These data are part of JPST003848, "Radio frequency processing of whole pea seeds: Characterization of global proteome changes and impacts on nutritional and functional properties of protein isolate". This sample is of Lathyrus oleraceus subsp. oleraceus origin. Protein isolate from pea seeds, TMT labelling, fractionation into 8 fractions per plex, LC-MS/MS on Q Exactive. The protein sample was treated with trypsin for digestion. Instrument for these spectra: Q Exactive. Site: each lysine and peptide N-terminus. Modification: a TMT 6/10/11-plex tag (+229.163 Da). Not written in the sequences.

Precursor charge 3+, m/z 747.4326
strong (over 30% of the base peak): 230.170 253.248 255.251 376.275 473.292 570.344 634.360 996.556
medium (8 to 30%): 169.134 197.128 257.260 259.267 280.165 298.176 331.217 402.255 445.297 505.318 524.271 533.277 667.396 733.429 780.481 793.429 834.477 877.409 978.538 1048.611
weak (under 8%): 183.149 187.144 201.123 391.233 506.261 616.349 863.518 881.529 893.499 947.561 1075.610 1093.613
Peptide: TAAPPLTDPVTLTVEEK [99%]
Modifications: only the fixed ones
Elemental formula: C95[13C]8H172N20[15N]2O32
Calculated mass: 2239.2717 Da
Mass error: +1.9 ppm
Share of listed intensity explained: 75%
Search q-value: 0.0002
Neutral mass: 2239.276 Da
Order not fixed by the main ion series: none
Peak labels: [(473.292, "b3"), (996.556, "b8"), (570.344, "b4"), (634.360, "y3"), (376.275, "y1"), (230.170, "intact tag"), (402.255, "b2"), (505.318, "y2"), (524.271, "int PPLTD"), (280.165, "int PVT-H2O"), (834.477, "y5"), (733.429, "y4"), (169.134, "int PV-CO"), (667.396, "b5"), (298.176, "int PVT"), (780.481, "b6"), (197.128, "int PV"), (445.297, "a3"), (978.538, "b8-H2O"), (1048.611, "y7"), (331.217, "b1"), (1093.613, "b9"), (881.529, "b7"), (616.349, "y3-H2O"), (947.561, "y6"), (201.123, "int VT"), (863.518, "b7-H2O")]